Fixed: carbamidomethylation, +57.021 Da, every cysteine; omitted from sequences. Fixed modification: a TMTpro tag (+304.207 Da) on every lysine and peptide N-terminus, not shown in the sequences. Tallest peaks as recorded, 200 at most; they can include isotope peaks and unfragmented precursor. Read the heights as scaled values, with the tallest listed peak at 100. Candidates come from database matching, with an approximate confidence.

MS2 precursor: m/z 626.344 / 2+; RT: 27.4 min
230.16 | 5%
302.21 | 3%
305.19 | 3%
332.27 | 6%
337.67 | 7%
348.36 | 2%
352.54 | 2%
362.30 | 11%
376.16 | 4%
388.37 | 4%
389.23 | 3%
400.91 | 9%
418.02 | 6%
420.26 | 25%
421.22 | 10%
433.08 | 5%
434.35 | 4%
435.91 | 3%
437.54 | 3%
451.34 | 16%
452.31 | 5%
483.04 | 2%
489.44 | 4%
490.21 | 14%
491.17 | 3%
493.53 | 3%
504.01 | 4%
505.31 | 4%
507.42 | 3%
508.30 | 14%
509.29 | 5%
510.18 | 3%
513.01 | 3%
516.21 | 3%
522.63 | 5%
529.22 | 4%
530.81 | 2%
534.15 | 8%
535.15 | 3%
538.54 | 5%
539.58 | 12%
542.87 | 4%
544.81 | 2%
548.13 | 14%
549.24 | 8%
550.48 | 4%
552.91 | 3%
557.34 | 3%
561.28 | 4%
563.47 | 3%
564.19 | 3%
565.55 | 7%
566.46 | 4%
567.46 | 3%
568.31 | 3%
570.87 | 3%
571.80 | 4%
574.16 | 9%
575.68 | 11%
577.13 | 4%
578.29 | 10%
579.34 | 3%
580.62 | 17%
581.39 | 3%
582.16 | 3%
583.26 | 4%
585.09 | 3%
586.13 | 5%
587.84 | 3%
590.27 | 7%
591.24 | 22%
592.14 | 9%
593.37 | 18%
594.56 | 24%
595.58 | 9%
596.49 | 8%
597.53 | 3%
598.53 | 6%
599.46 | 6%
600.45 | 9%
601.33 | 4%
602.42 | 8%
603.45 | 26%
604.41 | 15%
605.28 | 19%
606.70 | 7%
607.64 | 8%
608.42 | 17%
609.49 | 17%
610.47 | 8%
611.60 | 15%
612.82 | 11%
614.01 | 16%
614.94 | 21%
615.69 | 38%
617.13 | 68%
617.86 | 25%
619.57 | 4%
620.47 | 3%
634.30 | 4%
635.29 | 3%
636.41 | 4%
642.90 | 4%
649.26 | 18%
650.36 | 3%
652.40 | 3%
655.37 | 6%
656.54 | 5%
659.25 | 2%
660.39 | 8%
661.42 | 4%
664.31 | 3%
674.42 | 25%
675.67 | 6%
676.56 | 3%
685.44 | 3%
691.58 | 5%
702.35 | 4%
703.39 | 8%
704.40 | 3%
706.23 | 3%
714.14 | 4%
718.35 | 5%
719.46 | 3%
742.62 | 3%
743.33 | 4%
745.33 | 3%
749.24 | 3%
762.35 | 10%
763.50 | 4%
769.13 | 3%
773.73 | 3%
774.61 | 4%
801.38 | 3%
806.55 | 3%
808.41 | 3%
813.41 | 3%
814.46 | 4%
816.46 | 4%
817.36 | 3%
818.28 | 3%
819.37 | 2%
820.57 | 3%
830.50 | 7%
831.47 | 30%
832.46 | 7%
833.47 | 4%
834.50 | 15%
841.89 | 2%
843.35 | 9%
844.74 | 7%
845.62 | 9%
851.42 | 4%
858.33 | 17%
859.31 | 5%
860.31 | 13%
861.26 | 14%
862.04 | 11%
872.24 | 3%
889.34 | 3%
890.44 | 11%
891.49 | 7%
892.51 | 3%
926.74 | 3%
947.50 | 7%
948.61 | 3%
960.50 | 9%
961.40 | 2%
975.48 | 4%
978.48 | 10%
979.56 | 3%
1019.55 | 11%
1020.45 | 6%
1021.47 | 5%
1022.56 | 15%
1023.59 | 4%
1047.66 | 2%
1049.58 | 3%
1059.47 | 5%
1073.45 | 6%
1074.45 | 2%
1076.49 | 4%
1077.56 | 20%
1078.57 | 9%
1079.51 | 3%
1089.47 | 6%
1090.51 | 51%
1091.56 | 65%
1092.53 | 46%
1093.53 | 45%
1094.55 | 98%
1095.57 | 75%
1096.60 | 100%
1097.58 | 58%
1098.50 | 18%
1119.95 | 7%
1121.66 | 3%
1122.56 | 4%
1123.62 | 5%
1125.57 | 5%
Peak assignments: 362.30 b(1); 490.21 b(2); 491.17 b(2) isotope; 578.29 y(5); 579.34 y(5) isotope; 603.45 b(3); 617.13 parent-H2O^2; 649.26 y(6); 650.36 y(6) isotope; 674.42 b(4); 762.35 y(7); 763.50 y(7) isotope; 834.50 b(5); 890.44 y(8); 960.50 b(7)-H2O; 978.48 b(7); 979.56 b(7) isotope; 1077.56 b(8); 1078.57 b(8) isotope
Likeliest peptide: GQLACGSVR (confidence 0.90)
Molecular formula: C45[13C]7H91N15[15N]2O16S; Theoretical neutral mass: 1250.6726 Da; Backbone bonds with an ion: 7 of 8; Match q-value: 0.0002; Protein match: Probable cysteine--tRNA ligase, mitochondrial (CARS2, Q9HA77); Location: 383-391; Organism: Homo sapiens; Precursor neutral mass: 1250.673 Da; Residues whose order the peaks leave open: G6-S7

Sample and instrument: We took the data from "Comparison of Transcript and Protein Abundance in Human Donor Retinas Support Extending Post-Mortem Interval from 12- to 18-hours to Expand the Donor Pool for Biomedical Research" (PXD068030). The material is from Homo sapiens. Experimental condition: material: retina (macular punch inferior to fovea); mixed in multiplex: post-mortem interval 12 h and 18 h, 7 donors; fraction: high pH fraction 21% acetonitrile. The sample was digested using trypsin. Mass spectrometer Orbitrap Eclipse, fragmentation CID. Fragment tolerance: 0.5 m/z.